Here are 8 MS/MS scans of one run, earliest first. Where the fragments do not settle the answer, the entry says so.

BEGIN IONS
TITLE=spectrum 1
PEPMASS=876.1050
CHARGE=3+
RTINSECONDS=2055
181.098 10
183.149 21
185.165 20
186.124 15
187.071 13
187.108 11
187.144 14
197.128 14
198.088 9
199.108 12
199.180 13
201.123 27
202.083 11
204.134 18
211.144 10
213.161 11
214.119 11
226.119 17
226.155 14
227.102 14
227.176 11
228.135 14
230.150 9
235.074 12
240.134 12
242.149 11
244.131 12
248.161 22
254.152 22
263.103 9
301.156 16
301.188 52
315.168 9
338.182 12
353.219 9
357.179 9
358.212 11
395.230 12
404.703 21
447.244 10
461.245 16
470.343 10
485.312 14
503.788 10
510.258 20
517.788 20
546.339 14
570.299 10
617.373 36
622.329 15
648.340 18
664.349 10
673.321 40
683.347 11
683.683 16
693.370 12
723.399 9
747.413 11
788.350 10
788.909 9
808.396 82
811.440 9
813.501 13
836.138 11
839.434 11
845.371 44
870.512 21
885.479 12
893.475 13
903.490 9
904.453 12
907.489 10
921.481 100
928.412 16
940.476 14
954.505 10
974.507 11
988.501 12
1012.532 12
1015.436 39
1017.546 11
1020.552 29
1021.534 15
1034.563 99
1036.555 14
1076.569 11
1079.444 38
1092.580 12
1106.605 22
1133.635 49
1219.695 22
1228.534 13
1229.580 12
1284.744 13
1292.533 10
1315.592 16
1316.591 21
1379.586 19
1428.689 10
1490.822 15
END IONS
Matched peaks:
248.161,y(2)
395.230,y(3)
510.258,y(4)
673.321,y(5)
788.350,y(6)
845.371,y(7)
1079.444,y(9)
1379.586,y(13)
201.123,b(2)
338.182,b(3)
622.329,b(6)
693.370,b(7)
808.396,b(8)
404.703,b(8)^2+
921.481,b(9)
461.245,b(9)^2+
1034.563,b(10)
517.788,b(10)^2+
1133.635,b(11)
230.150,y(2)-H2O
928.412,y(8)-CH4SO
1015.436,y(9)-CH4SO
1315.592,y(13)-CH4SO
904.453,b(9)-NH3
1017.546,b(10)-NH3
202.083,internal SGG
214.119,internal GGV
226.119,internal GVS-H2O
244.131,internal GVS
315.168,internal LSGG
1316.591,y(13)-CH4SO M+1
Sequences that fit:
- ISHGLNADILVLSGGVSM[+15.9949]GDYDFTK as its M+1 isotope, probability 99%
Modifications: oxidation on M18

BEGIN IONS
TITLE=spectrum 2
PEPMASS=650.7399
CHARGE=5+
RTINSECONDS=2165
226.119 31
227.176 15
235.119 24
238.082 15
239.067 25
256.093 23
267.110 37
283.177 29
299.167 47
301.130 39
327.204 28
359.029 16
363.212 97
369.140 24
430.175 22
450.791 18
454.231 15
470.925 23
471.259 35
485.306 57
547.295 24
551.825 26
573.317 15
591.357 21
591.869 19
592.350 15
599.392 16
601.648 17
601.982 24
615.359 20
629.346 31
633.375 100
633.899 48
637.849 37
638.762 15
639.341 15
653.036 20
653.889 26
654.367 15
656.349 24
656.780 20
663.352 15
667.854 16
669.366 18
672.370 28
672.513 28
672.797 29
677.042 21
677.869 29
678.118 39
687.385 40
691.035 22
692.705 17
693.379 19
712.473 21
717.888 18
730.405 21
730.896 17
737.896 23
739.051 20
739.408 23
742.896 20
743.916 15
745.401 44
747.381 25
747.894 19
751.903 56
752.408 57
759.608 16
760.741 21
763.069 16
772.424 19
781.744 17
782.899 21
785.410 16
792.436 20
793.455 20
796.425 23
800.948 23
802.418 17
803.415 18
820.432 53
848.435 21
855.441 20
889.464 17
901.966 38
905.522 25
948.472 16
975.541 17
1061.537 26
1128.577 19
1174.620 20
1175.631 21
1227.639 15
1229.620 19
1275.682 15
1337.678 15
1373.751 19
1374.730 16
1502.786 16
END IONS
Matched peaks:
599.392,y(5)
551.825,y(9)^2+
637.849,y(11)^2+
1373.751,y(12)
687.385,y(12)^2+
1502.786,y(13)
751.903,y(13)^2+
820.432,y(14)^2+
547.295,y(14)^3+
901.966,y(15)^2+
601.648,y(15)^3+
639.341,y(16)^3+
677.042,y(17)^3+
485.306,y(4)-NH3
742.896,y(13)-H2O^2+
256.093,b(3)-NH3
601.982,y(15)^3+ M+1
752.408,y(13)^2+ M+1
Sequences that fit:
- NGTGPDFREFVLIYHEVGDEAFRPLNKK as its M+1 isotope, probability 70%
- N[+0.9840]GTGPDFREFVLIYHEVGDEAFRPLNKK, probability 15%

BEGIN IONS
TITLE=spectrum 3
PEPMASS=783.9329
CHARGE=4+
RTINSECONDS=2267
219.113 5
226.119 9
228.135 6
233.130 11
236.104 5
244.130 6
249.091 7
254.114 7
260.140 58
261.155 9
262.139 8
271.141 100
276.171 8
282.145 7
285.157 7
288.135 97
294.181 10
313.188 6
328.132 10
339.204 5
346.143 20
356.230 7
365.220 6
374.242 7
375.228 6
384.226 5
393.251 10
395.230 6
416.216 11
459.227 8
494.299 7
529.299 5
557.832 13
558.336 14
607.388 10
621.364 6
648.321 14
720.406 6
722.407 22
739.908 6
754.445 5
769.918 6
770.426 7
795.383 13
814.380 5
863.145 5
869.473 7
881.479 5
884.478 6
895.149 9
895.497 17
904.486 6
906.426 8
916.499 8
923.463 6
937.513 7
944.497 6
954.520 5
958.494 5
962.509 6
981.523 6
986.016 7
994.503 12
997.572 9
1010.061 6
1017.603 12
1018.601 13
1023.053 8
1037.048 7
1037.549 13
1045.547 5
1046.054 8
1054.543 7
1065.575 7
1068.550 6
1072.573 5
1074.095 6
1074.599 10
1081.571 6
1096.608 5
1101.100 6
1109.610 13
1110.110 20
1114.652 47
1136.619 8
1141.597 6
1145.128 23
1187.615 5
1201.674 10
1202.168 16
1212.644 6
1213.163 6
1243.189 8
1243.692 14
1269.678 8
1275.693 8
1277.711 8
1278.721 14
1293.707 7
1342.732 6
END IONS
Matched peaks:
261.155,y(2)
374.242,y(3)
739.908,y(12)^2+
1010.061,y(17)^2+
1074.095,y(18)^2+
1109.610,y(19)^2+
1145.128,y(20)^2+
1201.674,y(21)^2+
916.499,y(24)^3+
271.141,b(3)
384.226,b(4)
244.130,y(2)-NH3
356.230,y(3)-H2O
1065.575,y(18)-NH3^2+
1101.100,y(19)-NH3^2+
1136.619,y(20)-NH3^2+
254.114,b(3)-NH3
313.188,internal QAL
328.132,internal PTM[+15.9949]-H2O
346.143,internal PTM[+15.9949]
459.227,internal LPTM[+15.9949]
1074.599,y(18)^2+ M+1
1110.110,y(19)^2+ M+1
1202.168,y(21)^2+ M+1
Sequences that fit:
- AQALPTM[+15.9949]IAAQVIGRDTGNWYRTLILNK as its M+2 isotope, probability 90%
Modifications: oxidation on M7

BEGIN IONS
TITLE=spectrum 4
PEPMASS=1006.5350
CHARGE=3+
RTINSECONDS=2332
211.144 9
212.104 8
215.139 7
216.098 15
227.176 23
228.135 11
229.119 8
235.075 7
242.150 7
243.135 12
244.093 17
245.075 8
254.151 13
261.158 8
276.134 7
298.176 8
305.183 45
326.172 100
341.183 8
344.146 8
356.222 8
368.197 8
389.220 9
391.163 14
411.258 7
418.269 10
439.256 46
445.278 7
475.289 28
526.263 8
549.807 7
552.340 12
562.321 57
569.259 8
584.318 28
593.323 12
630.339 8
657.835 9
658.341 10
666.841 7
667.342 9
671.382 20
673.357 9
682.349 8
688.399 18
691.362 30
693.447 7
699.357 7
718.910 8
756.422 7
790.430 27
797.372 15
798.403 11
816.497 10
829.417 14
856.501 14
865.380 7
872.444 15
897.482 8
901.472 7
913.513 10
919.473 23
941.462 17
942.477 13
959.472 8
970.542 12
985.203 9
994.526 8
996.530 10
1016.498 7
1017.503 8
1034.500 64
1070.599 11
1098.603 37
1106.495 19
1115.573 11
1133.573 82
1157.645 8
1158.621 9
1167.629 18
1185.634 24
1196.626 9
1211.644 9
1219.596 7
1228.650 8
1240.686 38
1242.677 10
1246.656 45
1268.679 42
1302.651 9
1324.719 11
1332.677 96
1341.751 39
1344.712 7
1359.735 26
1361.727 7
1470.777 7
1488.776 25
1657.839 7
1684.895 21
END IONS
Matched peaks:
305.183,y(3)
418.269,y(4)
475.289,y(5)
562.321,y(6)
691.362,y(7)
790.430,y(8)
919.473,y(9)
1034.500,y(10)
1133.573,y(11)
1246.656,y(12)
1359.735,y(13)
1488.776,y(14)
1684.895,y(16)
227.176,b(2)
693.447,b(7)
856.501,b(8)
913.513,b(9)
970.542,b(10)
1098.603,b(11)
549.807,b(11)^2+
1185.634,b(12)
593.323,b(12)^2+
1332.677,b(13)
666.841,b(13)^2+
1657.839,b(16)
829.417,b(16)^2+
673.357,y(7)-H2O
901.472,y(9)-H2O
1016.498,y(10)-H2O
1115.573,y(11)-H2O
1228.650,y(12)-H2O
1470.777,y(14)-H2O
1167.629,b(12)-H2O
584.318,b(12)-H2O^2+
1268.679,b(13)-CH4SO
657.835,b(13)-H2O^2+
1157.645,a(12)
212.104,internal GGP
215.139,internal LT
216.098,internal QS
228.135,internal IGG
229.119,internal VE
235.075,internal SM[+15.9949]
243.135,internal EL
245.075,internal DE
326.172,internal PVE
344.146,internal VDE
439.256,internal PVEL
552.340,internal PVELI
630.339,internal PRVYGG
658.341,b(13)-H2O^2+ M+1
667.342,b(13)^2+ M+1
1017.503,y(10)-H2O M+1
Sequences that fit:
- IIGGPRVYGGQSM[+15.9949]PVELIVDEVESGLTGK as its M+1 isotope, probability 99%
Modifications: oxidation on M13

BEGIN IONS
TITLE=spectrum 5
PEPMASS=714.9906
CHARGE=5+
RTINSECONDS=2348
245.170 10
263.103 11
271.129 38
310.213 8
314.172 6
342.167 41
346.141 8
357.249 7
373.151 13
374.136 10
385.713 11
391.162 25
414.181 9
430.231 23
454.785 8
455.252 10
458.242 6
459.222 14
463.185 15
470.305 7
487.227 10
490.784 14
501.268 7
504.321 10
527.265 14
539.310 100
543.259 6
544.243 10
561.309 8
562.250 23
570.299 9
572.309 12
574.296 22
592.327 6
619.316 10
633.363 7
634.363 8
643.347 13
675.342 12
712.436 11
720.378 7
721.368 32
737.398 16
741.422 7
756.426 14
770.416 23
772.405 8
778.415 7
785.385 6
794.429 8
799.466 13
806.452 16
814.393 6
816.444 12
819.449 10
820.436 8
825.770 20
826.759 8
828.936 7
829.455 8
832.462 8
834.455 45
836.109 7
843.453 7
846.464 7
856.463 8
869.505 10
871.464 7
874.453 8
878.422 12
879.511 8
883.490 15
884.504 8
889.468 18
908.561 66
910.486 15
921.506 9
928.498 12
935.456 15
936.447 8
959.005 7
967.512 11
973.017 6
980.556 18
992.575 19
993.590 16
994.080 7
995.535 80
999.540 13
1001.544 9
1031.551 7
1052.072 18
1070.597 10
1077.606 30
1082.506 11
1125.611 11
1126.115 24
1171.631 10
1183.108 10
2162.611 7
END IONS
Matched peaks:
357.249,y(3)
504.321,y(4)
633.363,y(5)
770.416,y(6)
385.713,y(6)^2+
883.490,y(7)
980.556,y(8)
490.784,y(8)^2+
1077.606,y(9)
539.310,y(9)^2+
391.162,b(3)
373.151,b(3)-H2O
374.136,b(3)-NH3
487.227,b(4)-NH3
543.259,b(5)-H2O
544.243,b(5)-NH3
470.305,internal VTIR
527.265,internal LHEF
574.296,internal PPLHE
721.368,internal PPLHEF
737.398,internal PLHEFL
634.363,y(5) M+1
Sequences that fit:
- QDFIGLYREMQGFPVTIRLLDPPLHEFLPK as its M+1 isotope, probability 90%
Modifications: none

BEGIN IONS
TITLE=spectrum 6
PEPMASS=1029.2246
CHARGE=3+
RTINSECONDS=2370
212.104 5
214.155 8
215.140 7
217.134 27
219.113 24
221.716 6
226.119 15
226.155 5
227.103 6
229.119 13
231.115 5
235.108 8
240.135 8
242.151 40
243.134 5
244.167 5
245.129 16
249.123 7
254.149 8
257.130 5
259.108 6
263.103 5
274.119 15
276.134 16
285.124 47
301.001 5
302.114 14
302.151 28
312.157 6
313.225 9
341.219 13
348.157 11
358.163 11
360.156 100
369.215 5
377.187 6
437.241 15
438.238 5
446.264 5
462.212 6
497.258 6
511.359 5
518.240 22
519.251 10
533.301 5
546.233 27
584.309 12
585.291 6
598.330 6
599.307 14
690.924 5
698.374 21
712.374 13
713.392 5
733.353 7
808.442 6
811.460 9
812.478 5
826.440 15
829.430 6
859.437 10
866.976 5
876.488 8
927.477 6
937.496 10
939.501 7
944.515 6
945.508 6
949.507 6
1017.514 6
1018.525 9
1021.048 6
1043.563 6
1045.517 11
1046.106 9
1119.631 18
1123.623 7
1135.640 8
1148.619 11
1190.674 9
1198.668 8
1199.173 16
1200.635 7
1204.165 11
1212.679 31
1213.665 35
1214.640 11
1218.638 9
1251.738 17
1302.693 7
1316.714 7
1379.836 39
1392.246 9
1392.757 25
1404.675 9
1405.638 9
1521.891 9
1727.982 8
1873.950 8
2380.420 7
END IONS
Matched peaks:
302.151,y(2)
242.151,b(3)
341.219,b(4)
599.307,b(6)
698.374,b(7)
811.460,b(8)
1251.738,b(12)
1379.836,b(13)
1046.106,b(19)^2+
1119.631,b(20)^2+
1212.679,b(21)^2+
1392.246,b(24)^2+
546.233,y(4)-H2O
1204.165,b(21)-NH3^2+
214.155,a(3)
313.225,a(4)
358.163,internal VEE
360.156,internal PFD
437.241,internal PPLE
462.212,internal QFW
584.309,internal PPLEF
1392.757,b(24)^2+ M+1
Sequences that fit:
- AGIVEEVLVGRKKPPLEFQFWPFDWP as its M+1 isotope, probability 90%
Modifications: none

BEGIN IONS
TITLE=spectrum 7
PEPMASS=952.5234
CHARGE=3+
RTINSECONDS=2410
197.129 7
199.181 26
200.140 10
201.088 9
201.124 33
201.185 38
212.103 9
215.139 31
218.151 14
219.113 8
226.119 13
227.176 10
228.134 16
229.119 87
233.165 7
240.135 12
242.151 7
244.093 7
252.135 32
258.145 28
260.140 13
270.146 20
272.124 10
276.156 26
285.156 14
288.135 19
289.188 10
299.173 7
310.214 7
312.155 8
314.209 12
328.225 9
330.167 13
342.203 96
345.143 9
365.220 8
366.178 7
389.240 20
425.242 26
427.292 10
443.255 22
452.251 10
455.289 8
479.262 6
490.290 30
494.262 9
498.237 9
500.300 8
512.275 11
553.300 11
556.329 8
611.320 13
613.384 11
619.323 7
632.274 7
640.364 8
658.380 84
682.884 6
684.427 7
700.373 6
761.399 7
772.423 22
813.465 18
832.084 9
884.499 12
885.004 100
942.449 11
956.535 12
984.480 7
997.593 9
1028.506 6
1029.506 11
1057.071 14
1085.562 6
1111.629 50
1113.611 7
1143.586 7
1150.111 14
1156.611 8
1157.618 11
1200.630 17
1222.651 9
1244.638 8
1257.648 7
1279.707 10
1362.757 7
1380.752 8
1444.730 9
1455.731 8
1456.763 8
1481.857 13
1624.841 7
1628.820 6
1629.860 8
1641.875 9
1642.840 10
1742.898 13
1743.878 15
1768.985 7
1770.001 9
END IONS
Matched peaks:
276.156,y(2)
389.240,y(3)
490.290,y(4)
658.380,y(6)
772.423,y(7)
443.255,y(8)^2+
956.535,y(9)
1156.611,y(11)
1768.985,y(16)
885.004,y(16)^2+
1057.071,y(19)^2+
1150.111,y(20)^2+
1200.630,y(21)^2+
229.119,b(2)
342.203,b(3)
455.289,b(4)
556.329,b(5)
258.145,y(2)-H2O
640.364,y(6)-H2O
700.373,y(13)-NH3^2+
201.124,a(2)
314.209,a(3)
427.292,a(4)
197.129,internal IT-H2O
199.181,internal II-CO
200.140,internal LN-CO
201.088,internal AE
212.103,internal NP
215.139,internal IT
227.176,internal II
228.134,internal LN
244.093,internal QD
252.135,internal PAT-H2O
260.140,internal TW-CO
270.146,internal PAT
272.124,internal AEA
288.135,internal TW
299.173,internal ALN
310.214,internal IIT-H2O
328.225,internal IIT
345.143,internal TQD
500.300,internal PRVF
512.275,internal PATIE
613.384,internal PRVFI
1157.618,y(11) M+1
1770.001,y(16) M+1
Sequences that fit:
- IDIITWTQDPRVFIAEALNPATIEK as its M+1 isotope, probability 99%
Modifications: none

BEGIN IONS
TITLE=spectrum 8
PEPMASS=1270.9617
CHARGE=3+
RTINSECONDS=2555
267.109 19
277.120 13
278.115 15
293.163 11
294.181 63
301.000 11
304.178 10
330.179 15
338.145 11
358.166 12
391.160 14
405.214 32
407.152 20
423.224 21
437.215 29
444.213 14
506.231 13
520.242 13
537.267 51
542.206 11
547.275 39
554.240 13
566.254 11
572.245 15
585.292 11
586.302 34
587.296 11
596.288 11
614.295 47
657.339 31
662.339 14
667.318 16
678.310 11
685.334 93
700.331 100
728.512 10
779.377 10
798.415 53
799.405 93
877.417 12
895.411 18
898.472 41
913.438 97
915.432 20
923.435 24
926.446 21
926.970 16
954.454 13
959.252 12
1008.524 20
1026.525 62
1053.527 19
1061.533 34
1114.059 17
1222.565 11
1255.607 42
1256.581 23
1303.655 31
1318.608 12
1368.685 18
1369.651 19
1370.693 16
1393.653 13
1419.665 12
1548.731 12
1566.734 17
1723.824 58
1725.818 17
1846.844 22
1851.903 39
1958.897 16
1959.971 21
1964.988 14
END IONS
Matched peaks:
294.181,y(2)
423.224,y(3)
537.267,y(4)
700.331,y(5)
799.405,y(6)
898.472,y(7)
1061.533,y(8)
1303.655,y(10)
1723.824,y(14)
1851.903,y(15)
926.446,y(15)^2+
1964.988,y(16)
614.295,b(5)
685.334,b(6)
798.415,b(7)
913.438,b(8)
1026.525,b(9)
1255.607,b(12)
1368.685,b(13)
923.435,b(17)^2+
1318.608,b(24)^2+
405.214,y(3)-H2O
520.242,y(4)-NH3
1548.731,y(12)-NH3
330.179,b(3)-H2O
596.288,b(5)-H2O
667.318,b(6)-H2O
1008.524,b(9)-H2O
1566.734,b(15)-H2O
1114.059,b(21)-H2O^2+
586.302,a(5)
657.339,a(6)
267.109,internal EH
277.120,internal FE
278.115,internal YN
338.145,internal EHA
391.160,internal NEF
437.215,internal HALD
Sequences that fit:
- LSFEHALDIGGDLTDNFIKGTFDELYVVYNEFK as its M+1 isotope, probability 85%
- LSFEHALDIGGDLTDN[+0.9840]FIKGTFDELYVVYNEFK, probability 10%
Modifications: none

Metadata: The sample is from Nitrospira moscoviensis. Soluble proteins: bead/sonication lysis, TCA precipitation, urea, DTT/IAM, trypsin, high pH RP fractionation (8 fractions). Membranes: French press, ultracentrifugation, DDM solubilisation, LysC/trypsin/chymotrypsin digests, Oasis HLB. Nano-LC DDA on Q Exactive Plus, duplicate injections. Sample details: strain: M-1; genome: NZ_CP011801.1; material: cells; medium: NOB mineral salts medium with nitrite; setting: membrane bioreactor, steady state; extract: membrane protein fraction (DDM solubilised). Digestion of the proteins employed trypsin.